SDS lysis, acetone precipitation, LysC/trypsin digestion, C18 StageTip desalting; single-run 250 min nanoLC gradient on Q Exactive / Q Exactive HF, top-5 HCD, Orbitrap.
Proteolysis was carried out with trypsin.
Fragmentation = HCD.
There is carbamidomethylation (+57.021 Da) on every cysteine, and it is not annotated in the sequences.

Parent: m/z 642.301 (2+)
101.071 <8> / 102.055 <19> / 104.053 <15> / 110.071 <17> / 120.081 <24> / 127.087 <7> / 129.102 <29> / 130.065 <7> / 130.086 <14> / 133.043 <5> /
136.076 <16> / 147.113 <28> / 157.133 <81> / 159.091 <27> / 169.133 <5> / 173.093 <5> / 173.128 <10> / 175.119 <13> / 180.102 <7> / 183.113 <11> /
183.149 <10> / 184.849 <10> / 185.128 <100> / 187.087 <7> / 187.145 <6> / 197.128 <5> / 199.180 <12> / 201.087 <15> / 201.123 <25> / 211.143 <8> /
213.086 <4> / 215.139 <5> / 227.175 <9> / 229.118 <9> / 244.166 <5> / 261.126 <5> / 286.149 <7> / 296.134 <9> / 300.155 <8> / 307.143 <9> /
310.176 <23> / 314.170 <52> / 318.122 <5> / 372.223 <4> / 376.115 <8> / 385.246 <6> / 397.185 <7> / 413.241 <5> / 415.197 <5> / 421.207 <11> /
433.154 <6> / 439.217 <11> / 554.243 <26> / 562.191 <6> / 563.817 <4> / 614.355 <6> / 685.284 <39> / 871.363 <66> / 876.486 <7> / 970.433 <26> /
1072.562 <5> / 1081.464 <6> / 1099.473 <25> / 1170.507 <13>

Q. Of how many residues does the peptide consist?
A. It contains 10 residues.

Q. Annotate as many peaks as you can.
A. {"102.055": "imm E", "104.053": "imm M", "129.102": "y1-H2O", "130.086": "y1-NH3", "136.076": "imm Y", "147.113": "y1", "157.133": "a2", "159.091": "imm W", "173.093": "int(AE-CO)", "185.128": "b2", "201.087": "int(AE)", "201.123": "int(EV-CO)", "229.118": "int(EV)", "300.155": "int(AEV)", "310.176": "y2", "314.170": "b3", "376.115": "int(MDE)", "385.246": "a4", "397.185": "int(EVW-H2O)", "413.241": "b4", "415.197": "int(EVW)", "421.207": "y3-H2O", "433.154": "int(WMD)", "439.217": "y3", "554.243": "y4", "562.191": "int(WMDE)", "685.284": "y5", "871.363": "y6", "970.433": "y7", "1081.464": "y8-H2O", "1099.473": "y8", "1170.507": "y9"}

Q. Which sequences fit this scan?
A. LAEVWMDEYK
Chance of being right: 99%

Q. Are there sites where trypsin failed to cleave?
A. No missed cleavages.